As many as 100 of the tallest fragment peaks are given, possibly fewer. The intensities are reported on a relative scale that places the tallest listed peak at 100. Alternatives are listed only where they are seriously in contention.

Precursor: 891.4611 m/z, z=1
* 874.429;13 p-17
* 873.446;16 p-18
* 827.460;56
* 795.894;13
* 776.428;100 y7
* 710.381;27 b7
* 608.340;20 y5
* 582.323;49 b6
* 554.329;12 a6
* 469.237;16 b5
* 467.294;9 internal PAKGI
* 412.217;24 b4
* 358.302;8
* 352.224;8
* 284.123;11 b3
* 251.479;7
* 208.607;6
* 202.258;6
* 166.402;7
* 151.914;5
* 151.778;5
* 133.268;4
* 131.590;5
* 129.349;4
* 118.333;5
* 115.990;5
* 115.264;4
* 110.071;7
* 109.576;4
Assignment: DPAKGIQY
P(correct): 0.99
Backbone bonds with an ion: 6 of 7
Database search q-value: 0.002
Protein: Cytohesin-4 (CYTH4, Q9UIA0)
Residues: 75-82
Order taken from the database: P2-A3

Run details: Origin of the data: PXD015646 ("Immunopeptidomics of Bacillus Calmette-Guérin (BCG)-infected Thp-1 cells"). Conditions of this sample: organism: Homo sapiens infected with Mycobacterium bovis BCG; strain: THP-1; material: macrophage-like cells (PMA-differentiated); treatment: infection with BCG-GFP; extract: HLA class I-bound peptides (W6/32 immunoprecipitation); fraction: pooled odd HPLC fractions. Undigested sample; no protease applied. Instrument: Orbitrap Fusion Lumos.